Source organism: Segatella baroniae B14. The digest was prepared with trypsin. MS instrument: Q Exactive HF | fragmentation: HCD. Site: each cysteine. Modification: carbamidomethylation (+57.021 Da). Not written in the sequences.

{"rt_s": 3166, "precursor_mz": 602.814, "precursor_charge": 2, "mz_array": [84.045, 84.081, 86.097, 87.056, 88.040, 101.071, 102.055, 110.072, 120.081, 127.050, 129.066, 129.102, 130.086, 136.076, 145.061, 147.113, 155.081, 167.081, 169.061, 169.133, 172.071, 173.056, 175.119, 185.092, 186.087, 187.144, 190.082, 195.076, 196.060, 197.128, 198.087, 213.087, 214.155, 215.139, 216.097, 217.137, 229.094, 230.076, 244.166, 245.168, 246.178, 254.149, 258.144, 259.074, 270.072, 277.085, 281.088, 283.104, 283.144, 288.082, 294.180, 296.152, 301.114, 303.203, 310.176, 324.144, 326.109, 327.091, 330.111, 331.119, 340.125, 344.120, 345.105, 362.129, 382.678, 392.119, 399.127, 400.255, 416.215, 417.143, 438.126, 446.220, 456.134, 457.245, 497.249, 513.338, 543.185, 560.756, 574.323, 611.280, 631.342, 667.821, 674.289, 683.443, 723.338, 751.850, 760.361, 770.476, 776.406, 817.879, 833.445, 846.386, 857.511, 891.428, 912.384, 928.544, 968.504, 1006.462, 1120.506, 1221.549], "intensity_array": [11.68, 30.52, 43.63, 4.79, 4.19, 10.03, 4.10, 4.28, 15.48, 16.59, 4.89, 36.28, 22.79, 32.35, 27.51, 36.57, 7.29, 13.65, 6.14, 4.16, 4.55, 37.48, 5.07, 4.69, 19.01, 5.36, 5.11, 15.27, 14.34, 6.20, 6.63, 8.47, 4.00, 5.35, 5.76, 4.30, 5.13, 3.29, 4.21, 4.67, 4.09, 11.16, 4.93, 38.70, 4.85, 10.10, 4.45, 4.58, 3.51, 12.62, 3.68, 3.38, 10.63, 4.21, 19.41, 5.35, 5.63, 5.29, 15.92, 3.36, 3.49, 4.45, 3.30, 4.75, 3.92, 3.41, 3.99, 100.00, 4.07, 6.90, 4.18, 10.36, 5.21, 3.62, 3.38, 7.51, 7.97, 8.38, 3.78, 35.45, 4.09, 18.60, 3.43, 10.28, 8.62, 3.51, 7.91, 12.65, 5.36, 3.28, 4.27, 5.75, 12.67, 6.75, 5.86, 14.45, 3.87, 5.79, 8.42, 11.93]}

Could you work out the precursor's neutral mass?
The calculation (m/z − 1.00728) × 2 returns 1203.613 Da.

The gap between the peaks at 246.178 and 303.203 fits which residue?
The spacing of 57.025 matches glycine (G), whose residue mass is 57.021.

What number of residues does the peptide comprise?
A total of 12 residues.

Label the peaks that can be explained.
147.113 = y1 +K, 246.178 = y2 +V, 303.203 = y3 +G, 400.255 = y4 +P, 513.338 = y5 +I, 683.443 = y7 +GL, 770.476 = y8 +S, 857.511 = y9 +S, 928.544 = y10 +A, 277.085 = b2 +EM(ox), 129.102 = y1-H2O, 130.086 = y1-NH3, 213.087 = b2-CH4SO, 259.074 = b2-H2O, 330.111 = b3-H2O, 417.143 = b4-H2O, 102.055 = a1, 254.149 = PGV internal, 258.144 = SGL internal, 84.045 = imm. E-H2O, 84.081 = imm. K-NH3, 86.097 = imm. L/I

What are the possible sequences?
EM(ox)ASSGLIPGVK
Est. probability: 99%

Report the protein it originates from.
Small ribosomal subunit protein uS14 (rpsN, D8E048), residues 85 to 96.

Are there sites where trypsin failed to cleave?
Missed sites: 0.

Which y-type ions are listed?
y1, y2, y3, y4, y5, y7, y8, y9 and y10.

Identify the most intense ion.
m/z: 400.255 | Ion: y4 | Description: the last 4 residues (PGVK), charge 1+